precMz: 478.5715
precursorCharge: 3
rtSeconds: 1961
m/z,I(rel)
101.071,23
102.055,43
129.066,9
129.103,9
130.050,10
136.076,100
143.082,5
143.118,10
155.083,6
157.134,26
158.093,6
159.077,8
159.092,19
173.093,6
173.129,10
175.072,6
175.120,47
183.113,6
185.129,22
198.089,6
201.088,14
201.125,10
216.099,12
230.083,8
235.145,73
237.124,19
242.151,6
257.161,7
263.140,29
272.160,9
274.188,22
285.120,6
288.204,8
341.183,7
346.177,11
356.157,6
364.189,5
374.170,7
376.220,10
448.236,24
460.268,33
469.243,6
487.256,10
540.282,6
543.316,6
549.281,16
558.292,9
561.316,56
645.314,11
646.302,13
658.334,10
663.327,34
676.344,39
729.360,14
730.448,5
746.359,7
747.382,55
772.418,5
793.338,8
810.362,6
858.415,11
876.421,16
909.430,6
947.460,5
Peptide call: LASSQAEADTWVR (confidence 99%)
Mods: none | Formula: C61H96N18O22 | Precursor error: -1.4 ppm | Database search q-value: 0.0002 | Measured neutral mass: 1432.693 Da
Explained peaks: 175.12 y1, 274.19 y2, 460.27 y3, 561.32 y4, 676.34 y5, 747.38 y6, 876.42 y7, 947.46 y8, 185.13 b2, 272.16 b3, 487.26 b5, 558.29 b6, 158.09 y1-17, 257.16 y2-17, 658.33 y5-18, 858.42 y7-18, 341.18 b4-18, 469.24 b5-18, 540.28 b6-18, 157.13 a2, 159.08 int(AS), 173.09 int(AE-28), 175.07 int(SS), 198.09 int(SQ-18), 201.09 int(AE), 216.10 int(SQ), 374.17 int(ASSQ), 101.07 immonium Q, 102.06 immonium E, 159.09 immonium W
Likely also present: VYVTYM[Oxidation]NTC[Carbamidomethyl]IR (3+), giving 263.14 b2, 288.20 y2, 448.24 y3, 549.28 y4, 663.33 y5, 810.36 y6

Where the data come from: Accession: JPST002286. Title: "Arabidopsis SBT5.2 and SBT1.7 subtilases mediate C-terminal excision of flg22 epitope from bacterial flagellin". Recorded for this sample: organism: Arabidopsis thaliana; strain: Columbia; material: submerged culture medium; genotype: wild type; medium: B5 liquid medium with 1% sucrose; extract: Lys-C/trypsin digest. Peptides were generated by digestion with trypsin. Note that the data were acquired on Q Exactive with HCD fragmentation.